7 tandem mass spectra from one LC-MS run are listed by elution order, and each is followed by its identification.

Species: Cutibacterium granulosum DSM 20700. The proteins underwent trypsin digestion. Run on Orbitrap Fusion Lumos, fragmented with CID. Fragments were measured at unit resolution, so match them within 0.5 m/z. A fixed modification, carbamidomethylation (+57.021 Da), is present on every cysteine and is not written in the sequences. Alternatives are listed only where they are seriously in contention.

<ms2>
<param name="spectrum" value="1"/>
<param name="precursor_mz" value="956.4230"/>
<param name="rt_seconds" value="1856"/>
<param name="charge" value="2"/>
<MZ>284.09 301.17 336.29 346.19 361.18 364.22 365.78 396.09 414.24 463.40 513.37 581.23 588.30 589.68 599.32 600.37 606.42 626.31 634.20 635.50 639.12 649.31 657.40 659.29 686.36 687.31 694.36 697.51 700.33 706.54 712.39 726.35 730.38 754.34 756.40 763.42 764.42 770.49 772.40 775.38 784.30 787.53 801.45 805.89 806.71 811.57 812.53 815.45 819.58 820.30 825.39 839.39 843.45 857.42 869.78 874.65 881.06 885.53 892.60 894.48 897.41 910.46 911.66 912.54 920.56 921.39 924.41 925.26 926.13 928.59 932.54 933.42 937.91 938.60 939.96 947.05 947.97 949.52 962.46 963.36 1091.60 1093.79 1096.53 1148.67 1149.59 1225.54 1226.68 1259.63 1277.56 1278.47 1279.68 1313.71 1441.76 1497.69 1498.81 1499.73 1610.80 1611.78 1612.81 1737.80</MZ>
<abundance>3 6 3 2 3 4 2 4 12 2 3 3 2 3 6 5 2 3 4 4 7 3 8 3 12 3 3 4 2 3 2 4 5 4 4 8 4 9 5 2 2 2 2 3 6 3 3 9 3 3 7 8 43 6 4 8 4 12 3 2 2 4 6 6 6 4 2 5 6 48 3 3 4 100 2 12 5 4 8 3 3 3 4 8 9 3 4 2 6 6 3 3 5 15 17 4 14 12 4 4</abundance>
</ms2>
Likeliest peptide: YHLGYEGEFESHTGER as its M+1 isotope
Probability correct: 99%
Molecular formula: C84H115N23O29; Monoisotopic mass: 1909.8231 Da; Backbone bonds with an ion: 11 of 15; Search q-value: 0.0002; Protein's organism: Cutibacterium granulosum
Fragment ions:
- b2, 301.17
- y3, 361.18
- b3, 414.24
- y5, 599.32
- a5, 606.42
- y6, 686.36
- y6 iso1, 687.31
- b6, 763.42
- b6 iso1, 764.42
- y14^2, 805.89
- y7, 815.45
- y15^2, 874.65
- parent-H2O^2, 947.05
- b8, 949.52
- y8, 962.46
- y8 iso1, 963.36
- y9, 1091.60
- b9, 1096.53
- b10, 1225.54
- y11-H2O, 1259.63
- y11, 1277.56
- y11 iso1, 1278.47
- y13, 1497.69
- y13 iso1, 1498.81
- y14, 1610.80
- y14 iso1, 1611.78

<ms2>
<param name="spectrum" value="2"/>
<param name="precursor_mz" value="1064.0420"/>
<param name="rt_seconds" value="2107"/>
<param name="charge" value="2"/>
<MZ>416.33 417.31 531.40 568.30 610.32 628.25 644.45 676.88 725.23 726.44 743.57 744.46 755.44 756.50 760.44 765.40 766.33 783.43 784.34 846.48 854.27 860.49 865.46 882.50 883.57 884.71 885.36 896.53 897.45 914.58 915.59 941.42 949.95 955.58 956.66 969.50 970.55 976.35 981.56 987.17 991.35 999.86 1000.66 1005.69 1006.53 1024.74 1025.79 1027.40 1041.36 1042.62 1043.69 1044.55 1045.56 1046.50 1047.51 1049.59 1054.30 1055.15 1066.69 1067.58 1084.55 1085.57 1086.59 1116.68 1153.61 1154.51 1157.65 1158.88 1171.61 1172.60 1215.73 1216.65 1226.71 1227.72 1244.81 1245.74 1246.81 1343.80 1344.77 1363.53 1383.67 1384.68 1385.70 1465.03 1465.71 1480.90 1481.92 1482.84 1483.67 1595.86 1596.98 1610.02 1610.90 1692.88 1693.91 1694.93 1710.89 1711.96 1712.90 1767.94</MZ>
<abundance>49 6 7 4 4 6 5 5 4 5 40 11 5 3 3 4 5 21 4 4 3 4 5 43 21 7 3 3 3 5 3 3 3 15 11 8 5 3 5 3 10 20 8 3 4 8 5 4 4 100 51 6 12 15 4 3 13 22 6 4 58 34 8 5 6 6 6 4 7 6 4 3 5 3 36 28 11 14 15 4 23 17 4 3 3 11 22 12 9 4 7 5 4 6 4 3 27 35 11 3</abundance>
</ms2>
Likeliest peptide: GTTVSAEHVSDSPDVLDLRK as its M+1 isotope
Probability correct: 99%
Molecular formula: C89H148N26O34; Monoisotopic mass: 2125.0651 Da; Backbone bonds with an ion: 12 of 19; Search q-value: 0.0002
Fragment ions:
- y3, 416.33
- y3 iso1, 417.31
- y4, 531.40
- y5, 644.45
- y6-NH3, 726.44
- y6, 743.57
- y6 iso1, 744.46
- a8, 755.44
- b8-H2O, 765.40
- b8, 783.43
- b8 iso1, 784.34
- b9, 882.50
- b9 iso1, 883.57
- y8, 955.58
- y8 iso1, 956.66
- b10, 969.50
- b10 iso1, 970.55
- y9, 1042.62
- y9 iso1, 1043.69
- b11, 1084.55
- b11 iso1, 1085.57
- b12-H2O, 1153.61
- y10, 1157.65
- b12, 1171.61
- y11-H2O, 1226.71
- y11, 1244.81
- y11 iso1, 1245.74
- y12, 1343.80
- b14, 1383.67
- b14 iso1, 1384.68
- y13, 1480.90
- b16, 1595.86
- y14, 1610.02
- y14 iso1, 1610.90
- b17-H2O, 1692.88
- b17-H2O iso1, 1693.91
- b17, 1710.89
- b17 iso1, 1711.96
- y16, 1767.94

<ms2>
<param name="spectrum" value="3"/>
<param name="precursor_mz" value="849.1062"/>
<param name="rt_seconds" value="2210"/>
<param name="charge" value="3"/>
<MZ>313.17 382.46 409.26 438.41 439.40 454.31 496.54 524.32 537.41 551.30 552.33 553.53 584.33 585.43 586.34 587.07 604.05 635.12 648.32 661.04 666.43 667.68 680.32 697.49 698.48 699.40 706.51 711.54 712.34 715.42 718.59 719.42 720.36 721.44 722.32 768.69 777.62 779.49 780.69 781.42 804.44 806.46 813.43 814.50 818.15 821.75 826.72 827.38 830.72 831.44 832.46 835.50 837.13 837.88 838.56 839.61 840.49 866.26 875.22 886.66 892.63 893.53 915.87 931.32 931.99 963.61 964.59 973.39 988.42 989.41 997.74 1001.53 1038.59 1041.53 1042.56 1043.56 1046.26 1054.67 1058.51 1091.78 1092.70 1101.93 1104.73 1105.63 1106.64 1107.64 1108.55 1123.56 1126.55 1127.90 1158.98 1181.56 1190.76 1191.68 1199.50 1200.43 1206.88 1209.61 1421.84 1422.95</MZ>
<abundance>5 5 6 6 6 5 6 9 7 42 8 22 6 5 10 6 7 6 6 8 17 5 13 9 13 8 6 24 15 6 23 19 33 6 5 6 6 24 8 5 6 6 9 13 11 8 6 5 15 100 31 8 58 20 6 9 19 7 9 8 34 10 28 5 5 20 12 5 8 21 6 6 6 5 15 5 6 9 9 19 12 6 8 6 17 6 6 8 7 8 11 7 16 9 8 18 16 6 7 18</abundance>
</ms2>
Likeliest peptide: QTLEKDHGVDSQDQALLDIYKK as its M+1 isotope
Probability correct: 95%
Molecular formula: C110H178N30O39; Monoisotopic mass: 2543.2867 Da; Backbone bonds with an ion: 9 of 21; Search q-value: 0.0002; Protein's organism: Cutibacterium granulosum
Fragment ions:
- y3, 438.41
- b4-H2O, 454.31
- y4, 551.30
- y4 iso1, 552.33
- y5, 666.43
- y12^2, 711.54
- b6, 715.42
- b13-H2O^2, 718.59
- y6, 779.49
- y6 iso1, 780.69
- b7-NH3, 835.50
- y7, 892.63
- y7 iso1, 893.53
- y16^2, 915.87
- y8, 963.61
- y8 iso1, 964.59
- b18^2, 997.74
- y9, 1091.78
- y9 iso1, 1092.70
- b10-NH3, 1106.64
- b10-NH3 iso1, 1107.64
- b10, 1123.56
- b21-H2O^2, 1190.76
- y12, 1421.84

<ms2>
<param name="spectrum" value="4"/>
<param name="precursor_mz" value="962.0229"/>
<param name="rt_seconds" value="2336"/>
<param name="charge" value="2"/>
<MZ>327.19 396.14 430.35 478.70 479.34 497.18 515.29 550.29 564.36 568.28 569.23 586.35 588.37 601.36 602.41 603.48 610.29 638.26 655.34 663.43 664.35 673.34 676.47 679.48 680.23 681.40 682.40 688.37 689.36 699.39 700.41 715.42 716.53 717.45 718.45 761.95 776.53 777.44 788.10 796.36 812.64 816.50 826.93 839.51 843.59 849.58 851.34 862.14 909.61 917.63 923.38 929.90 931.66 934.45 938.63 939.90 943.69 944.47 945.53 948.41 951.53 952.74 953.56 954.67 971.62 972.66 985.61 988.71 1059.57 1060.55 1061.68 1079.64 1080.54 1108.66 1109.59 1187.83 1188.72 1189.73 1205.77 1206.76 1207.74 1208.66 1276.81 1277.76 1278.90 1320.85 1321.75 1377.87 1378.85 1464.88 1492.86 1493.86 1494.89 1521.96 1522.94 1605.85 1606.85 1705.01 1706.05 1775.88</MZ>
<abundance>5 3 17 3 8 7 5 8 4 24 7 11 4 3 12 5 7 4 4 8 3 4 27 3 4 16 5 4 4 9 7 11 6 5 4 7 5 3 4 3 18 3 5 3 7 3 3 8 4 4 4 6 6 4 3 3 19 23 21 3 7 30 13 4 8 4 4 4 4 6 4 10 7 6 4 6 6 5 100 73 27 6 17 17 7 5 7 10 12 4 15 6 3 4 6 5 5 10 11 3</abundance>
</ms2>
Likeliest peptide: LSVTGSTAPHQQLGDLVAK as its M+1 isotope
Probability correct: 98%
Molecular formula: C83H140N24O28; Monoisotopic mass: 1921.0269 Da; Backbone bonds with an ion: 11 of 18; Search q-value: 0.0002; Protein's organism: Cutibacterium granulosum
Fragment ions:
- y4, 430.35
- y6, 602.41
- b8-H2O, 699.39
- y7, 715.42
- y7 iso1, 716.53
- b8, 717.45
- y8, 843.59
- b10, 951.53
- parent-H2O^2, 952.74
- y9, 971.62
- y9 iso1, 972.66
- b11, 1079.64
- b11 iso1, 1080.54
- y10, 1108.66
- y10 iso1, 1109.59
- y11-H2O, 1187.83
- y11-NH3, 1188.72
- y11, 1205.77
- y11 iso1, 1206.76
- b12, 1207.74
- b12 iso1, 1208.66
- y12, 1276.81
- y12 iso1, 1277.76
- b13, 1320.85
- y13, 1377.87
- b15, 1492.86
- b15 iso1, 1493.86
- y15, 1521.96
- b17, 1705.01
- b17 iso1, 1706.05

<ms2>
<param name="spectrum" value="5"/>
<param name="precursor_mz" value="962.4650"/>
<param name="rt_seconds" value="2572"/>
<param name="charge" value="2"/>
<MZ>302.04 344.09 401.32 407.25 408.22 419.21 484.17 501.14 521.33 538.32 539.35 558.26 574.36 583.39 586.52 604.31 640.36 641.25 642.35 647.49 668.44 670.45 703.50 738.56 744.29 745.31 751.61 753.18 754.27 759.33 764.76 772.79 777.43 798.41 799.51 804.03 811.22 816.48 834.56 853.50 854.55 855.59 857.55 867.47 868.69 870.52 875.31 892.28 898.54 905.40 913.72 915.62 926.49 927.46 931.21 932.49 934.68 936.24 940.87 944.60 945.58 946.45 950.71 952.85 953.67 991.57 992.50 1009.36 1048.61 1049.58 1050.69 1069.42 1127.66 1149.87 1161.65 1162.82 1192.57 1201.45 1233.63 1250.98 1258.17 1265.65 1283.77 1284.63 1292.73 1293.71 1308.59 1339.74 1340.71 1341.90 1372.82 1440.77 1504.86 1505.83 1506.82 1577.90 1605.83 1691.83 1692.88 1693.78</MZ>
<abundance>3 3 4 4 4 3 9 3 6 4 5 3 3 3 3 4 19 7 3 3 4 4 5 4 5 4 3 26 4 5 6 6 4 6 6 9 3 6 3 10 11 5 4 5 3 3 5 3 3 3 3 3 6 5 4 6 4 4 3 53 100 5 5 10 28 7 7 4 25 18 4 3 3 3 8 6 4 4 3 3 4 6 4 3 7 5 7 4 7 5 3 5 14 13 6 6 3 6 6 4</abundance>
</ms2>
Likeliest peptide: SMVTPDMIGHTIGVHDGR as its M+1 isotope
Probability correct: 99%
Molecular formula: C80H131N25O26S2; Monoisotopic mass: 1921.9139 Da; Backbone bonds with an ion: 11 of 17; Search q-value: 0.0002; Protein's organism: Cutibacterium granulosum
Fragment ions:
- b4-H2O, 401.32
- b4, 419.21
- y4, 484.17
- y5, 583.39
- y6, 640.36
- y6 iso1, 641.25
- b7-H2O, 744.29
- y14^2, 753.18
- y8, 854.55
- y8 iso1, 855.59
- b9, 932.49
- parent-H2O^2, 952.85
- y9, 991.57
- y10, 1048.61
- y10 iso1, 1049.58
- y11, 1161.65
- y11 iso1, 1162.82
- b12-H2O, 1265.65
- b12, 1283.77
- b12 iso1, 1284.63
- y12, 1292.73
- y12 iso1, 1293.71
- b13, 1340.71
- b13 iso1, 1341.90
- y14, 1504.86
- y14 iso1, 1505.83
- y15, 1605.83
- b16, 1691.83
- b16 iso1, 1692.88

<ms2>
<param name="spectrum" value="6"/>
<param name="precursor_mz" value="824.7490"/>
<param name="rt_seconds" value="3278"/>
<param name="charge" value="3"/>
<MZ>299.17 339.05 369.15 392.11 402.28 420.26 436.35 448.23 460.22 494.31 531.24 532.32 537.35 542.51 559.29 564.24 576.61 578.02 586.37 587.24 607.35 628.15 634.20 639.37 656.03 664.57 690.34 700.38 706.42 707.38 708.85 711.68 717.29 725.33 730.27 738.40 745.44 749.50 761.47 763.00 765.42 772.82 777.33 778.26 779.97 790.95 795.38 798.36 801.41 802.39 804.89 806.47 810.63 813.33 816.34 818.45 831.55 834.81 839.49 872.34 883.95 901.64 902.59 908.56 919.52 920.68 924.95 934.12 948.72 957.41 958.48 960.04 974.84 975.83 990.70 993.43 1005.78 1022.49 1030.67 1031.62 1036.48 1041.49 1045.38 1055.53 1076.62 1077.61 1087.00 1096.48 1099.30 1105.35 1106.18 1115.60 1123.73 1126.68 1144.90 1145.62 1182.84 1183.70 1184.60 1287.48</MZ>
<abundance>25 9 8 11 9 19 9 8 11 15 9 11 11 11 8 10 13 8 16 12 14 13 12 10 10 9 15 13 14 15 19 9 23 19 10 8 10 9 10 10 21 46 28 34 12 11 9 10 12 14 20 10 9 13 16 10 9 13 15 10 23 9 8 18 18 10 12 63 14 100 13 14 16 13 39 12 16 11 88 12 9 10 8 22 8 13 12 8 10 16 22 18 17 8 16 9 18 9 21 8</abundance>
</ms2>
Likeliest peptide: ALNLFFVLHADHGQNCSTTAVR as its M+1 isotope
Probability correct: 98%
Molecular formula: C108H167N33O32S; Monoisotopic mass: 2470.2176 Da; Backbone bonds with an ion: 10 of 21; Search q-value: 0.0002; Protein's organism: Cutibacterium granulosum
Fragment ions:
- b3, 299.17
- b5, 559.29
- y6, 634.20
- b6, 706.42
- y13^2, 708.85
- b15^2, 839.49
- y8, 908.56
- b16^2, 919.52
- y17^2, 957.41
- y18^2, 1030.67
- y9, 1036.48
- b9, 1055.53
- y19^2, 1087.00
- b10, 1126.68

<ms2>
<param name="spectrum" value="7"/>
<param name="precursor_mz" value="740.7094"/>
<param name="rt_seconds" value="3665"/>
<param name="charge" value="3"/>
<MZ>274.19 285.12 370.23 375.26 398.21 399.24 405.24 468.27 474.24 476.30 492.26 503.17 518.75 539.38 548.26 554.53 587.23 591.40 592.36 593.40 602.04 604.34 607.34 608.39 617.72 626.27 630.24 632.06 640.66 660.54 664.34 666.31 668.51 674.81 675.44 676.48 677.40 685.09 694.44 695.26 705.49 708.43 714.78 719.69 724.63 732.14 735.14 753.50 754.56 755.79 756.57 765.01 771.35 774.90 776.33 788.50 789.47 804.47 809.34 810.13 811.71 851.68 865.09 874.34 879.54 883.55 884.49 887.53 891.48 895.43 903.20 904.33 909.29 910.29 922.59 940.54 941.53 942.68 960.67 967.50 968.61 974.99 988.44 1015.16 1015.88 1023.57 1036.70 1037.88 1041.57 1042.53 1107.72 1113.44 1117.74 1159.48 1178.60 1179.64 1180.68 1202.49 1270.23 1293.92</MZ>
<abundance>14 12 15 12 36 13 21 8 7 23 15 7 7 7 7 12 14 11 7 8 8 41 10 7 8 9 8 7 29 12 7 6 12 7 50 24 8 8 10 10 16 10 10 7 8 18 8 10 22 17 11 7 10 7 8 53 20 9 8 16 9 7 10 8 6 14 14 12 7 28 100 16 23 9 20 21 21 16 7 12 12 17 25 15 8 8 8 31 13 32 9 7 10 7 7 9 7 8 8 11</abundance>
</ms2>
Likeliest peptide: VANLPAGEGLNAATGEYVDMVK as its M+1 isotope
Probability correct: 98%
Molecular formula: C96H155N25O33S; Monoisotopic mass: 2218.0940 Da; Backbone bonds with an ion: 11 of 21; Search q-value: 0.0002; Protein's organism: Cutibacterium granulosum
Fragment ions:
- b3, 285.12
- b4, 398.21
- b4 iso1, 399.24
- y4-H2O, 474.24
- y4, 492.26
- b12^2, 554.53
- y5, 591.40
- b14^2 or y12-H2O^2, 640.66
- y6, 754.56
- b9, 809.34
- y7, 883.55
- y8, 940.54
- y9-H2O, 1023.57
- b11, 1036.70
- y9, 1041.57
- b12, 1107.72
- b13, 1178.60